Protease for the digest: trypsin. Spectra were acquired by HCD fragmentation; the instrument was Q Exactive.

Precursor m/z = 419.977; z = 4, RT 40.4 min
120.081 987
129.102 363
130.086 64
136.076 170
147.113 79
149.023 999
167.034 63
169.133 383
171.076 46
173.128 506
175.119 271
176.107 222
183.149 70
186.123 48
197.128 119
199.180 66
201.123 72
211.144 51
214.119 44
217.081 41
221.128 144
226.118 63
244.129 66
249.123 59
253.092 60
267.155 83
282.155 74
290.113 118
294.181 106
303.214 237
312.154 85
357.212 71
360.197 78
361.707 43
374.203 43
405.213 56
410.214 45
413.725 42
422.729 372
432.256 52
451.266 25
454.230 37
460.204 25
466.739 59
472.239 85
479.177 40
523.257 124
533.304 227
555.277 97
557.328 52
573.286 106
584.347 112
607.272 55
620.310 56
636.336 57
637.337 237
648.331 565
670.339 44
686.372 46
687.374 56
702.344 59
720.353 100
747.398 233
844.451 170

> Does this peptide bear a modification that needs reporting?
No, there is none to report.

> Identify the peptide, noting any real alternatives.
1. FTDDKLIPVDTEKR (firm, 99%)

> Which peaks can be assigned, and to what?
F immonium (120.081) | int(PV-CO) (169.133) | y(1)+ (175.119) | int(IP-CO) (183.149) | int(PV) (197.128) | int(IP) (211.144) | int(TD) (217.081) | a(2)+ (221.128) | int(DK) (244.129) | b(2)+ (249.123) | y(4)++ (267.155) | y(7)+++ (282.155) | y(2)+ (303.214) | int(PVD) (312.154) | int(DKL) (357.212) | y(6)++ (374.203) | y(7)-H2O++ (413.725) | y(7)++ (422.729) | y(3)+ (432.256) | int(TDDK) (460.204) | int(DDKL) (472.239) | b(4)+ (479.177) | y(4)+ (533.304) | b(5)+ (607.272) | y(5)+ (648.331) | int(PVDTEK) (670.339) | b(6)-H2O+ (702.344) | b(6)+ (720.353) | y(6)+ (747.398) | y(7)+ (844.451)

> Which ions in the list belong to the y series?
y1, y2, y3, y4, y5, y6 and y7.

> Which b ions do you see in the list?
b2, b4, b5 and b6.